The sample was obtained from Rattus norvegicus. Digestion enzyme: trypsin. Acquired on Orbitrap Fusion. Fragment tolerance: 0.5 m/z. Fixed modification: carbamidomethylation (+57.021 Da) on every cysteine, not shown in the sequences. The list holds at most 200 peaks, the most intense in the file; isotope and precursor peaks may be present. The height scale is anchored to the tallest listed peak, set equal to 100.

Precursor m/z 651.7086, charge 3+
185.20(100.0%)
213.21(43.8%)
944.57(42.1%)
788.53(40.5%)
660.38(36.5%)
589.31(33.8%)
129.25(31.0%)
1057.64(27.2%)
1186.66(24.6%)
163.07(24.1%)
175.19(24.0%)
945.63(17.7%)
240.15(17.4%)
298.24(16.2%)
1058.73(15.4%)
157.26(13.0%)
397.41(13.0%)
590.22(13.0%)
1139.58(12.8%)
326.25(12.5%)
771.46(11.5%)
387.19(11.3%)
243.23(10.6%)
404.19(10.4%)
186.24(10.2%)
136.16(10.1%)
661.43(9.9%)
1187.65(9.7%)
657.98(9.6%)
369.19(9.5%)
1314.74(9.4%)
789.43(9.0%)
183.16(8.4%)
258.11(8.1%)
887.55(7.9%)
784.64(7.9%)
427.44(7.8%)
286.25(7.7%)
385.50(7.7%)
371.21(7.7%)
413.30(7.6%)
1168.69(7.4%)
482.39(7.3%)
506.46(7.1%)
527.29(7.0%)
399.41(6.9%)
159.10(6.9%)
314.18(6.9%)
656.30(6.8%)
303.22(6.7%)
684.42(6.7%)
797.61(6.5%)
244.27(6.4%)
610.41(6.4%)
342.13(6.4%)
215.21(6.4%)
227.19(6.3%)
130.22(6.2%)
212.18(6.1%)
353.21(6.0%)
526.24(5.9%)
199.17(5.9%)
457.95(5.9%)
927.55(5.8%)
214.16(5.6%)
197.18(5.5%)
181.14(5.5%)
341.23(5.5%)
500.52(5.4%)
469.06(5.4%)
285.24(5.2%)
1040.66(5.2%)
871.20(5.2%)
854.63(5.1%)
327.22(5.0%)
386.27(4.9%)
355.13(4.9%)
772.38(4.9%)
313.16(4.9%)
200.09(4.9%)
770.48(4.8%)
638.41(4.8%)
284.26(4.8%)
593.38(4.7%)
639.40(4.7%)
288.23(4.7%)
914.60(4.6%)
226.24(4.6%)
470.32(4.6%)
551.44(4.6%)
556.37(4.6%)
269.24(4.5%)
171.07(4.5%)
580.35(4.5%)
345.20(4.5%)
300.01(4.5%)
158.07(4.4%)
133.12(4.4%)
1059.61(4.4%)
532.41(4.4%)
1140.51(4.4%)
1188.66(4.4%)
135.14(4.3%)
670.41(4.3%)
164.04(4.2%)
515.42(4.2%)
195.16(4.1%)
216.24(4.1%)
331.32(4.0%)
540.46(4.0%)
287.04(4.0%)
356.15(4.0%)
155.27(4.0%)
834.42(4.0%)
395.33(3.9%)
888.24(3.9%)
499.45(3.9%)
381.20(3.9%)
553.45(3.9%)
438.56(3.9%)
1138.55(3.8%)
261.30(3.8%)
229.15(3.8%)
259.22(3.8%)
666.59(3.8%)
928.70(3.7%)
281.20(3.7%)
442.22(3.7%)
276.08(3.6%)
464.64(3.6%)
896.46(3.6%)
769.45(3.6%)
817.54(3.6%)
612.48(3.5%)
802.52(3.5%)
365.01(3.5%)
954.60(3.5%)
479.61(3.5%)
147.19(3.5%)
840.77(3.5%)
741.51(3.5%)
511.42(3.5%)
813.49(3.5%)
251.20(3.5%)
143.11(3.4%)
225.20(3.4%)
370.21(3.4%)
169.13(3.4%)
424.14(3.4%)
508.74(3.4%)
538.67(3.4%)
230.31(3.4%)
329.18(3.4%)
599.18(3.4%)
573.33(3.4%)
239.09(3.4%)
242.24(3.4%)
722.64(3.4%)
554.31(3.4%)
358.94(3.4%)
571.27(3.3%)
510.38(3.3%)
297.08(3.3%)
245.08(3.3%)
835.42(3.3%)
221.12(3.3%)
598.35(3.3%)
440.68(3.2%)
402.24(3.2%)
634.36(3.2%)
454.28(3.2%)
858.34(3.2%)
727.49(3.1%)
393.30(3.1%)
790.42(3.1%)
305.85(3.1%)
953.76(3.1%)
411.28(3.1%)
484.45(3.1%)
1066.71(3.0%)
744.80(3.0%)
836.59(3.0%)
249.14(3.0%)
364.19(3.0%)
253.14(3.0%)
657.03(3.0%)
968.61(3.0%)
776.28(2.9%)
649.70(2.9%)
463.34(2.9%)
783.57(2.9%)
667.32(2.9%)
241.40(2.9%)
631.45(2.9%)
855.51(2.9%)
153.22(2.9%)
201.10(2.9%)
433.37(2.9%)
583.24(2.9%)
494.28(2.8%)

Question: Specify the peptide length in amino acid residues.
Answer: Residue count: 18.

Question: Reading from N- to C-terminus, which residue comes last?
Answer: Arginine, i.e. R.

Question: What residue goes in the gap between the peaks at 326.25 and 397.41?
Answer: Delta = 71.16; match: alanine (A) (residue mass 71.04).

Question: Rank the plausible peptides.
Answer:
* VILALEKELGVQAGQTQR (confidence 99%)

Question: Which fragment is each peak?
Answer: 175.19 (y1+), 185.20 (a2+), 213.21 (b2+), 298.24 (a3+), 303.22 (y2+), 326.25 (b3+), 387.19 (y3-NH3+), 397.41 (b4+), 404.19 (y3+), 510.38 (b5+), 532.41 (y4+), 589.31 (y5+), 590.22 (y5+ isotope), 657.98 (y12++), 660.38 (y6+), 661.43 (y6+ isotope), 771.46 (y7-NH3+), 772.38 (y7-NH3+ isotope), 788.53 (y7+), 789.43 (y7+ isotope), 887.55 (y8+), 944.57 (y9+), 945.63 (y9+ isotope), 1057.64 (y10+), 1058.73 (y10+ isotope), 1066.71 (b10+), 1186.66 (y11+), 1187.65 (y11+ isotope), 1314.74 (y12+)

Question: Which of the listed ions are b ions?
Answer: b2, b3, b4, b5 and b10.

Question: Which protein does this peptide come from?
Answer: Janus kinase and microtubule-interacting protein 1 (Jakmip1, Q3SWS9), residues 218 to 235.

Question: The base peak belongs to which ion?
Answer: Assignment for m/z 185.20: a2+, i.e. the first 2 residues (VI), charge 1+, minus CO.